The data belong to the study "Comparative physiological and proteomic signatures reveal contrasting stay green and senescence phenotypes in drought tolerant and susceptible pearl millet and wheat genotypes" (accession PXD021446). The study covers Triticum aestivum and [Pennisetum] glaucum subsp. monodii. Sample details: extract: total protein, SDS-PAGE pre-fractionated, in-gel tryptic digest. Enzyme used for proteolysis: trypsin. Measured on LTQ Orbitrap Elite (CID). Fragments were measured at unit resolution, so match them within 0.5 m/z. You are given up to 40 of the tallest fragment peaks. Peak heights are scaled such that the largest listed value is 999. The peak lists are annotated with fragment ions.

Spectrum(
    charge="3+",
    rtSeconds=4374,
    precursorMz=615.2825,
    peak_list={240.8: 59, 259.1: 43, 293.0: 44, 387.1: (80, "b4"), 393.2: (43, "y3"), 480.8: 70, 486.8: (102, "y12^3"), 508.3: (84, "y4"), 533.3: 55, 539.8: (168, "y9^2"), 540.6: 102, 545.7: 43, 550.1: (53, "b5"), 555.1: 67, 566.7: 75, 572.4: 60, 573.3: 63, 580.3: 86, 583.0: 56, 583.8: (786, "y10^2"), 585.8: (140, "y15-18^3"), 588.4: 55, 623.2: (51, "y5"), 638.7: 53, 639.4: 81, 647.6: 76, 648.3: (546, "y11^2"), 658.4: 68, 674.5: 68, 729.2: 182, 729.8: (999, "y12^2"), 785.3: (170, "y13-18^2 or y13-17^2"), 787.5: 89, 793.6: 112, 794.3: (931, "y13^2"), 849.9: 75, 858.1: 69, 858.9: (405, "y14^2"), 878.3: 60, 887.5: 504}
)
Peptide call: AGEEYESGRELDDFVK
Reliability: firm
PTMs: none | Chemical formula: C79H118N20O31 | Theoretical neutral mass: 1842.8272 Da | Explained intensity: 66% | Bond coverage: 9 of 15 | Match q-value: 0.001 | Order not shown by the fragments: A1-G2, G8-L11, F14-K16